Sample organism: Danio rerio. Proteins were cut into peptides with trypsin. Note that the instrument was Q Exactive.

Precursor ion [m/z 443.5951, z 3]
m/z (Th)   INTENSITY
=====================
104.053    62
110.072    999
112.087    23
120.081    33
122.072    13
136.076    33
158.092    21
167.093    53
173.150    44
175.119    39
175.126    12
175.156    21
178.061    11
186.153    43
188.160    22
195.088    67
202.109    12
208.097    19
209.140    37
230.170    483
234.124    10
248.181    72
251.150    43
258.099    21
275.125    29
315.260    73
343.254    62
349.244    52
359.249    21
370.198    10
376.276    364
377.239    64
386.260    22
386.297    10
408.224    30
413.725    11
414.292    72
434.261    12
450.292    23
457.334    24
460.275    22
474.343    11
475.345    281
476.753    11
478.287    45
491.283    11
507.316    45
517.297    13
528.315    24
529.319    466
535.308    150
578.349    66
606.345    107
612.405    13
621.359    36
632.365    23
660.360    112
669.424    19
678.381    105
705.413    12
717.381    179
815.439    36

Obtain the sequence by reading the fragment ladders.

For the precursor at m/z 443.5951 in charge state 3+, the neutral mass is 1327.763 Da.

Reading from the C-terminal end, the y series starts at water plus a proton (19.018):
y1 376.276: +357.258 = K(+229.16)
y2 475.345: +99.069 = V
y3 612.405: +137.060 = H
y4 669.424: +57.019 = G
Step from the final y ion to the whole peptide (MH+): 659.35 = residues not identified by this step

b series, read from the N-terminus, beginning at a proton (1.007):
b1 343.254: +342.247 = L/I with the terminal +229.16
b2 414.292: +71.038 = A
b3 529.319: +115.027 = D
b4 660.360: +131.041 = M
b5 717.381: +57.021 = G
Subtracting water and the last b ion from MH+: 593.38 = residues not identified by this step

Matched peptide: (tmt)-IADMGHVK(tmt). Calculated mass: 1327.769 Da. The steps do not tell L from I, so the letters chosen there are not shown by the ladders.

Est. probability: 99%
Peak assignments: 376.276 [y1], 475.345 [y2], 612.405 [y3], 669.424 [y4], 343.254 [b1], 414.292 [b2], 529.319 [b3], 660.360 [b4], 717.381 [b5], 359.249 [y1-NH3], 457.334 [y2-H2O], 315.260 [a1], 386.297 [a2], 632.365 [a4], 167.093 [GH-CO internal], 195.088 [GH internal], 104.053 [M immonium], 110.072 [H immonium], 230.170 [whole tag]